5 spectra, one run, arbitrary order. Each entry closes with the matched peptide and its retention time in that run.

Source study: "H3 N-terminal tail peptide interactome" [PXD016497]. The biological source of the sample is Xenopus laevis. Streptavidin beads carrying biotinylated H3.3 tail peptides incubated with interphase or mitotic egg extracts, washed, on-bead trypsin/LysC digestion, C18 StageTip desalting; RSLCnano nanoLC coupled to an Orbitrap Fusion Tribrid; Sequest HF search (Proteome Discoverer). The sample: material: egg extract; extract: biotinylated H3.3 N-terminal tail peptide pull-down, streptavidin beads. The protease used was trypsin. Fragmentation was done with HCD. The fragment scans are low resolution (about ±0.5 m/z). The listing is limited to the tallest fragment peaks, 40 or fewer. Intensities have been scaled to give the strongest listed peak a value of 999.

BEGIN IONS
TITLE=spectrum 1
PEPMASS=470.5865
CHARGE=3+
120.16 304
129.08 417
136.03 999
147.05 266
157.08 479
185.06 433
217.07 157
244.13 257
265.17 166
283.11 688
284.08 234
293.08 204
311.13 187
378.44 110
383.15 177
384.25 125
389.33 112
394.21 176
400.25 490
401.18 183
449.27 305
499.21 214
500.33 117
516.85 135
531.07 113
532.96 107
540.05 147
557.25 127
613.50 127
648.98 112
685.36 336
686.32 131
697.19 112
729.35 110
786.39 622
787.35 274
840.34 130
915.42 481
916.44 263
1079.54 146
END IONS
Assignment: LAFYETGEVPRK (0.99)
Ions assigned:
  120.16 imm F
  129.08 y1-H2O
  136.03 imm Y
  147.05 y1
  157.08 a2
  185.06 b2
  383.15 y3-NH3 or b7-H2O 2+
  394.21 y7 2+
  400.25 y3
  401.18 y3 isotope
  449.27 y8-H2O 2+
  499.21 y4
  540.05 y9 2+
  613.50 y10 2+
  648.98 y11 2+
  685.36 y6
  686.32 y6 isotope
  786.39 y7
  787.35 y7 isotope
  915.42 y8
  916.44 y8 isotope
Elution time: 29.7 minutes

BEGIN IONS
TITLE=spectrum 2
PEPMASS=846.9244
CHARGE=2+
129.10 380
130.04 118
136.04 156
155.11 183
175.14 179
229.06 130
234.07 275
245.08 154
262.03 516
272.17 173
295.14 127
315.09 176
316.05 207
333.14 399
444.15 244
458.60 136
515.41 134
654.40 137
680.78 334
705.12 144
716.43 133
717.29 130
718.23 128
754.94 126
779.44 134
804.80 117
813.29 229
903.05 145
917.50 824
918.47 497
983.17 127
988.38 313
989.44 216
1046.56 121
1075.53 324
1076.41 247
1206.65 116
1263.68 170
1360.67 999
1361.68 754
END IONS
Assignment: NFAPGMSAPSSISLGTR (0.99)
Ions assigned:
  175.14 y1
  234.07 a2
  245.08 b2-NH3
  262.03 b2
  315.09 b3-H2O
  316.05 b3-NH3 or y3-NH3
  333.14 y3 or b3
  680.78 y14 2+
  716.43 y7-NH3 or y15 2+
  917.50 y9
  918.47 y9 isotope
  988.38 y10
  989.44 y10 isotope
  1075.53 y11
  1076.41 y11 isotope
  1206.65 y12
  1263.68 y13
  1360.67 y14
  1361.68 y14 isotope
Elution time: 60.7 minutes

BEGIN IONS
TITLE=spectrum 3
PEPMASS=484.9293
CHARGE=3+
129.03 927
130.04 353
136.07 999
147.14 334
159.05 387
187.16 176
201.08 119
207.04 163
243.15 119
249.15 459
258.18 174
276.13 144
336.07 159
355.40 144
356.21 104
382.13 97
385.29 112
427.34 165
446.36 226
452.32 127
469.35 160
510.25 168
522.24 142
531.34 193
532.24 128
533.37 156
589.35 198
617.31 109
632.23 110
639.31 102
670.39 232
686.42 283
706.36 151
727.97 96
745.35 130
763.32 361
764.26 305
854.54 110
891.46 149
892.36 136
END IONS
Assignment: LYDGLKGPVSFEK (0.99)
Ions assigned:
  129.03 y1-H2O
  136.07 imm Y
  147.14 y1
  249.15 a2
  258.18 y2-H2O
  276.13 y2
  382.13 y7 2+
  446.36 y8 2+
  510.25 y4
  522.24 y10-H2O 2+
  531.34 y10 2+
  670.39 y12 2+
  706.36 y6
  745.35 y7-H2O
  763.32 y7
  891.46 y8
Elution time: 43.7 minutes

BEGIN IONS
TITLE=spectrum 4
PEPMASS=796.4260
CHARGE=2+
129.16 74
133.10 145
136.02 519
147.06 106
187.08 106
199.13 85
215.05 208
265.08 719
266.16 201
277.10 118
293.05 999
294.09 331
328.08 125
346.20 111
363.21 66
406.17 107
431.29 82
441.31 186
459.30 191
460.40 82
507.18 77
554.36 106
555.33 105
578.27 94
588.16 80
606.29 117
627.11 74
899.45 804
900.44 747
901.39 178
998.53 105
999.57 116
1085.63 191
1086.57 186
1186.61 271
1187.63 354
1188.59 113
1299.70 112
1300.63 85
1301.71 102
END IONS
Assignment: YEITSVPTFLFFK (0.99)
Ions assigned:
  129.16 y1-H2O
  147.06 y1
  265.08 a2
  277.10 y2-NH3
  293.05 b2
  406.17 b3
  441.31 y3
  507.18 b4
  554.36 y4
  899.45 y7
  998.53 y8
  1085.63 y9
  1186.61 y10
  1299.70 y11
  1300.63 y11 isotope
Elution time: 105.3 minutes

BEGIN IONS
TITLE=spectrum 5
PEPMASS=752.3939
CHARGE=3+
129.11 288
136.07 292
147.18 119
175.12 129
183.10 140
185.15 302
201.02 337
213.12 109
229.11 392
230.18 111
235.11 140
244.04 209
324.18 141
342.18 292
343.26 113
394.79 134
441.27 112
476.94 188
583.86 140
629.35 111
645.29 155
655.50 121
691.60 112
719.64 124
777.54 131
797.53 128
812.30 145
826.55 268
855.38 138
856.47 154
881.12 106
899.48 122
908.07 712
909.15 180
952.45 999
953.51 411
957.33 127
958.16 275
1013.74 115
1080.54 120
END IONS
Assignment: EVIVYVDDQNKPPLGEGLNR (0.99)
Ions assigned:
  136.07 imm Y
  175.12 y1
  201.02 a2
  229.11 b2
  324.18 b3-H2O
  342.18 b3
  441.27 b4
  476.94 y9 2+
  645.29 y6
  719.64 y13 2+
  826.55 y15 2+
  855.38 y8
  908.07 y16 2+
  952.45 y9
  953.51 y9 isotope
  957.33 y17 2+
  1080.54 y10
Elution time: 56.5 minutes